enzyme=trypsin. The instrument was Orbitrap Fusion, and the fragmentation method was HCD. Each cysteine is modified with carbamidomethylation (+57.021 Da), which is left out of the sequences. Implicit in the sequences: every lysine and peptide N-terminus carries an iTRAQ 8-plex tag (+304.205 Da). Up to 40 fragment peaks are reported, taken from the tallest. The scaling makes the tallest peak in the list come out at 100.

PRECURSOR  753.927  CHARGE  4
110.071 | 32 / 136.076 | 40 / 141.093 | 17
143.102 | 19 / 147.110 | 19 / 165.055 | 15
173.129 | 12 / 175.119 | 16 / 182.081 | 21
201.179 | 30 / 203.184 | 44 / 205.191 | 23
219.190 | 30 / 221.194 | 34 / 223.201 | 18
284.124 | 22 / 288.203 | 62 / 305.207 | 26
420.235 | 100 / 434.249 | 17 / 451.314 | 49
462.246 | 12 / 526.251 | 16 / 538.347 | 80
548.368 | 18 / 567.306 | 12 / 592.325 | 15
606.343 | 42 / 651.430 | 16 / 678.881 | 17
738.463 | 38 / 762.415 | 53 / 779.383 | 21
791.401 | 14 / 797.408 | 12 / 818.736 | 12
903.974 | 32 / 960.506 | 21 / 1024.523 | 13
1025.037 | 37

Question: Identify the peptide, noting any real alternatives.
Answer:
- DPFDKPSQPGELEILSISK | 0.99

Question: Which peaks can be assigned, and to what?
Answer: 284.124 = int. PGE, 420.235 = b1, 451.314 = y1, 526.251 = int. PGELE, 538.347 = y2, 606.343 = b5++, 651.430 = y3, 738.463 = y4, 762.415 = b8++, 779.383 = b4, 903.974 = b11++, 960.506 = b12++, 1025.037 = b13++

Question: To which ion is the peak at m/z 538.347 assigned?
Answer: At m/z 538.347 the ion is y2, which denotes the last 2 residues (SK), charge 1+.

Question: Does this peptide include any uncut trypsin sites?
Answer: No missed sites.

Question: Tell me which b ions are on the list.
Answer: b1, b4, b5, b8, b11, b12 and b13.